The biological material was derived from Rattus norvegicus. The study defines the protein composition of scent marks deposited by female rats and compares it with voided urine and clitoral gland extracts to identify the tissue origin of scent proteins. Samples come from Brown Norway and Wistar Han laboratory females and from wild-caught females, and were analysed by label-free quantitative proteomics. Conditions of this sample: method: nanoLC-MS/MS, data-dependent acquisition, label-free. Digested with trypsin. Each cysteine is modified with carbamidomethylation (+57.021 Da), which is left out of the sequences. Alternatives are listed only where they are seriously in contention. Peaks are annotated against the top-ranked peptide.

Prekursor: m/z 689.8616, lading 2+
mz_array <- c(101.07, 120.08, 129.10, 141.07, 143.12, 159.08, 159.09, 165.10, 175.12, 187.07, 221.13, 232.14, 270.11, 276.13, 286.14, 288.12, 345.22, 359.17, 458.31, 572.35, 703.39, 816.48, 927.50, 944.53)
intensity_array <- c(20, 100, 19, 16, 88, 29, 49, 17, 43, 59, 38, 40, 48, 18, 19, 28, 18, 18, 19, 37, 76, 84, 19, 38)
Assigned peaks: y(1) 175.12 | y(2) 232.14 | y(3) 345.22 | y(4) 458.31 | y(5) 572.35 | y(6) 703.39 | y(7) 816.48 | y(8) 944.53 | b(2) 187.07 | b(3) 288.12 | y(8)-NH3 927.50 | b(3)-H2O 270.11 | a(2) 159.08 | int. FQ 276.13 | int. LMN 359.17 | Imm-Q 101.07 | Imm-F 120.08
First choice: GETFQLMNLLGR (high, 99%)
Monoisotopic mass: 1377.7075 Da
Precursor error: +0.9 ppm
Explained intensity: 74%
Backbone bonds with an ion: 10 of 11
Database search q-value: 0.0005
Source protein: RCG31965 (Mup5, A6KDY3)
Measured neutral mass: 1377.709 Da
Cleavage: one end was not made by the enzyme